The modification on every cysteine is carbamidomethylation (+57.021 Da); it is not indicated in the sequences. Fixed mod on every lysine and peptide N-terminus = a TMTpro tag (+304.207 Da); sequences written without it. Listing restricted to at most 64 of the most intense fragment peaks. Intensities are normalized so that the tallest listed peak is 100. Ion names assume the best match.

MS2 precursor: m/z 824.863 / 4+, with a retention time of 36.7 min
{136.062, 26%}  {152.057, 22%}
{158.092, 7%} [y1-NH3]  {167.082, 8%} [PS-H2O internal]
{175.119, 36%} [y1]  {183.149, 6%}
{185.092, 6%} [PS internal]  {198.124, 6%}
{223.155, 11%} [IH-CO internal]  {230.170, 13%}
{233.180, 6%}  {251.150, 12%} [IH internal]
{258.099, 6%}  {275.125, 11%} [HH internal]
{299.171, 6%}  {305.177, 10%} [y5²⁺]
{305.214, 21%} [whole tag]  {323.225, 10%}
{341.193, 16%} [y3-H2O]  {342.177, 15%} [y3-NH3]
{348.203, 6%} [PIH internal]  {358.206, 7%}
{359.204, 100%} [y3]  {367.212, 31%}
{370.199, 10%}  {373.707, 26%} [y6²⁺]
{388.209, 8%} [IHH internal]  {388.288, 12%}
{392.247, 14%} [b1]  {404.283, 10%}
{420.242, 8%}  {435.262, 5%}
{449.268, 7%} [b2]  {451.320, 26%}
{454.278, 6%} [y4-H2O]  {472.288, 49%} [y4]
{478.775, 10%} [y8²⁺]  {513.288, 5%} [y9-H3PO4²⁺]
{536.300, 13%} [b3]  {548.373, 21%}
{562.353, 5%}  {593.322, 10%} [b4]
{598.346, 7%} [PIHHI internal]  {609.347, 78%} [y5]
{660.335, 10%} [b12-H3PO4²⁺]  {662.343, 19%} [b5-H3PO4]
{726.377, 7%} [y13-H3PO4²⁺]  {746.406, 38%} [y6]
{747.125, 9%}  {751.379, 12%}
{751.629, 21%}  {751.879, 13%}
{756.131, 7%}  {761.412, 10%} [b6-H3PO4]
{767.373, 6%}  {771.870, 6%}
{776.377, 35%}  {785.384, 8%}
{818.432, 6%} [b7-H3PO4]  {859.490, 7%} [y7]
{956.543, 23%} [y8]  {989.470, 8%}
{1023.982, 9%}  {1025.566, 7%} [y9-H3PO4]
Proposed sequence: SGSGS[Phospho]VGNGSSRYS[Phospho]PSQNS[Phospho]PIHHIPSR (50%); or SGSGS[Phospho]VGNGSSRYSPS[Phospho]QNS[Phospho]PIHHIPSR (15%); or SGSGS[Phospho]VGNGSSRY[Phospho]SPSQNS[Phospho]PIHHIPSR (10%); or SGSGS[Phospho]VGNGSS[Phospho]RYSPSQNS[Phospho]PIHHIPSR (5%)
The peaks do not settle the modification site.

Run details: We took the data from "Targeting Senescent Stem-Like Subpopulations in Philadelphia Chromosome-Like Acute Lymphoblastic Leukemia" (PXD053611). Sample source (organism): Mus musculus. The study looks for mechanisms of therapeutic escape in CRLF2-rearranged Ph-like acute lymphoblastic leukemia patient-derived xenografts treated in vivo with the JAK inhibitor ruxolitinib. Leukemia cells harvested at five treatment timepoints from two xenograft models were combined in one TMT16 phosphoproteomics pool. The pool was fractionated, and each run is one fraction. Experimental condition: run type: fraction series; material: leukemia cells from xenograft; health: CRLF2-rearranged Ph-like B-cell acute lymphoblastic leukemia; treatment: ruxolitinib in vivo; extract: TiO2 phosphopeptide enrichment; mixed channels: ruxolitinib 0, 3, 7, 28, 56 days in two xenograft models; fraction: 6. Digestion enzyme: trypsin. Peptides were fragmented with HCD and the spectra were recorded on Q Exactive HF.